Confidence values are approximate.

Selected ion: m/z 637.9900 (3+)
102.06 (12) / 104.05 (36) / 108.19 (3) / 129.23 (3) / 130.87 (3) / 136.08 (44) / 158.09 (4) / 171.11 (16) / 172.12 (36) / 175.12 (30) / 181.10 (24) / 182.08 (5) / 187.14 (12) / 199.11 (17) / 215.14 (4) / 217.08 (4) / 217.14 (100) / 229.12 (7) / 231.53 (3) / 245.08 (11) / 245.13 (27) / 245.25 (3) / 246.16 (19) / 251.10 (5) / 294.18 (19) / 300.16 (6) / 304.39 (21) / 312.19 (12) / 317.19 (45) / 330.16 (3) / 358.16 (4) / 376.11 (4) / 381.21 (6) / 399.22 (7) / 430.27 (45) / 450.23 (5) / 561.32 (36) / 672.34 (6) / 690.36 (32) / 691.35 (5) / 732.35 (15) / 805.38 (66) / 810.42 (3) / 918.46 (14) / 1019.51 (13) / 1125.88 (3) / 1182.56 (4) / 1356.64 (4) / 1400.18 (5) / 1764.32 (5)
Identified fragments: 175.12 is y1 | 246.16 is y2 | 317.19 is y3 | 430.27 is y4 | 561.32 is y5 | 690.36 is y6 | 805.38 is y7 | 918.46 is y8 | 1019.51 is y9 | 1182.56 is y10 | 1356.64 is y12 | 245.13 is b2 | 158.09 is y1-17 | 300.16 is y3-17 | 672.34 is y6-18 | 217.14 is a2 | 171.11 is int PT-28 | 181.10 is int PT-18 | 187.14 is int TL-28 | 199.11 is int PT | 215.14 is int TL | 217.08 is int DE-28 | 229.12 is int LD | 245.08 is int DE | 251.10 is int SY | 294.18 is int LPT-18 | 312.19 is int LPT | 358.16 is int LDE | 399.22 is int PTLS | 102.06 is immonium E | 104.05 is immonium M | 136.08 is immonium Y
Suggested sequence: MLPTLSSYTLDEMLAAR (firm)
Formula: C83H138N20O27S2
Calculated monoisotopic mass: 1910.9482 Da
Error: -0.0 ppm
Matched intensity: 84%
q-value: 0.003
Measured neutral mass: 1910.948 Da
Residues whose order the peaks leave open: M1-L2, P3-L5

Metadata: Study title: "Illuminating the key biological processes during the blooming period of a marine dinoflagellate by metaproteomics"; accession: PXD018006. In terms of species, the sample is from Prorocentrum donghaiense. Experimental condition: material: cells (field phytoplankton); setting: coastal sea, dinoflagellate bloom area; extract: tryptic peptides, high-pH reversed-phase fraction. Digestion enzyme: trypsin. Mass spectrometer Q Exactive HF, fragmentation HCD.